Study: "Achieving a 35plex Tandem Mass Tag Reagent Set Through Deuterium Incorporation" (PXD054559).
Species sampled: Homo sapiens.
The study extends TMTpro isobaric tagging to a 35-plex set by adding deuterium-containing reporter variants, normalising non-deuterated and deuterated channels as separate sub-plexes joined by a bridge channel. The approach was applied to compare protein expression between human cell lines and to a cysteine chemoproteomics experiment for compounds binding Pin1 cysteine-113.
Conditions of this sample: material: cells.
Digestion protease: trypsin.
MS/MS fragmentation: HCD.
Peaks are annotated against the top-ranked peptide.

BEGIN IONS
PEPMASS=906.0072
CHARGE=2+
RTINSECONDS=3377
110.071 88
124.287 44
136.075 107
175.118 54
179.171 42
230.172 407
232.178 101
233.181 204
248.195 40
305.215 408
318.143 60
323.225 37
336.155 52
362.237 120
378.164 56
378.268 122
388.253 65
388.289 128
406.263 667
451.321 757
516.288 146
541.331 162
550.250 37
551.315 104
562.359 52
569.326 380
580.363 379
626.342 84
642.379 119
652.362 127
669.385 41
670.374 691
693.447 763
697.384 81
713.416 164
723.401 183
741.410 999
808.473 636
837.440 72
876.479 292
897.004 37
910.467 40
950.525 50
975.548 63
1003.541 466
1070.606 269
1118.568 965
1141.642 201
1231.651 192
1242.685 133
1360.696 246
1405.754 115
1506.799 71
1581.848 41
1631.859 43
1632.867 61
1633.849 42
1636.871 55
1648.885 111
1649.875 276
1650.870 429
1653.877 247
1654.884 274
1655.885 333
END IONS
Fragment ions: Imm-Y (136.075); intact tag (305.215); internal-YTA-H2O (318.143); internal-YTA (336.155); internal-YVD (378.164); a1 (378.268); b1 (406.263); y1 (451.321); a2 (541.331); b2-H2O (551.315); b2 (569.326); y2 (580.363); a3 (642.379); b3-H2O (652.362); b3 (670.374); y3 (693.447); a4 (713.416); b4-H2O (723.401); b4 (741.410); y4 (808.473); prec-H2O^2 (897.004); a6 (975.548); b6 (1003.541); y6 (1070.606); b7 (1118.568); y7 (1141.642); b8 (1231.651); y8 (1242.685); b9 (1360.696); y9 (1405.754)
Peptide: [TMTpro]-TYTAYVDLEK[TMTpro]
Confidence in the match: 99%
Calculated monoisotopic mass: 1810.0010 Da
Mass error: -0.6 ppm
Share of listed intensity explained: 70%
Bonds covered: 8 of 9
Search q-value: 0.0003
Taxon: Homo sapiens
Measured neutral mass: 1810.000 Da